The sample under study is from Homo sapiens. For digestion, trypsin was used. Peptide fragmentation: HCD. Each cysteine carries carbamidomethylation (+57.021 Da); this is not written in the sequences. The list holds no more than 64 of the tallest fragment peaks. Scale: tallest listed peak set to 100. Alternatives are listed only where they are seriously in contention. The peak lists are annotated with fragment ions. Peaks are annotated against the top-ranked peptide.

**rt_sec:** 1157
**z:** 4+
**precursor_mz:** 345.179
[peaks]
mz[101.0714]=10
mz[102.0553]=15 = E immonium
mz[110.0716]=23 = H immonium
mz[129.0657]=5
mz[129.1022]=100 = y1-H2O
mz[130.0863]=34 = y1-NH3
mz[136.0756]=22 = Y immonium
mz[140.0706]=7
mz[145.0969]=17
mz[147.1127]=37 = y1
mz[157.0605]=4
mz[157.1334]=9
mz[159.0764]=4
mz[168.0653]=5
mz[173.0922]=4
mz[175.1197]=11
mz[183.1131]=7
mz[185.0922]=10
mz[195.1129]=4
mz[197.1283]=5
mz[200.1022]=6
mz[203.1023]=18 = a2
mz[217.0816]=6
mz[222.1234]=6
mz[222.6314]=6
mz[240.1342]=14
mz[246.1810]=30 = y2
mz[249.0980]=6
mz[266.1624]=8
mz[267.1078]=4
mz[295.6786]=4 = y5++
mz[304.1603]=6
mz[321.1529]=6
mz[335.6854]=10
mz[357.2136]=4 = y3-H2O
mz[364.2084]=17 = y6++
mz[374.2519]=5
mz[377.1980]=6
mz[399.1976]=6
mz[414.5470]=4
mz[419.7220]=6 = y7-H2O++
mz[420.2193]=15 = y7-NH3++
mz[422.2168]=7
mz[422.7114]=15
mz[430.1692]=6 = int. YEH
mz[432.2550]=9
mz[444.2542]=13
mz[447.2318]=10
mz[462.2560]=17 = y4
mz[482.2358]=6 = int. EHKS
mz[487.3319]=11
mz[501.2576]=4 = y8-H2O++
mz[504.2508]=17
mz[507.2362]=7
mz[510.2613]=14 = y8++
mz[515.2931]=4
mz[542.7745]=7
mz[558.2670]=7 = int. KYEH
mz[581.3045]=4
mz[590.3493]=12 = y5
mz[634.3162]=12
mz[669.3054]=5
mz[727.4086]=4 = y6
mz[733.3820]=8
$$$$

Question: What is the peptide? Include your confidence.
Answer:
#1 TEKYEHKSEVK	0.99

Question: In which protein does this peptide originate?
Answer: Nucleolar protein 58 (NOP58, Q9Y2X3), residues 416 to 426.

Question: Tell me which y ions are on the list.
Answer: y1, y2, y4, y5, y6 and y8.

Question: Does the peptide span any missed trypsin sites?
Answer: Missed cleavages: 2; C-terminal to K3 and K7.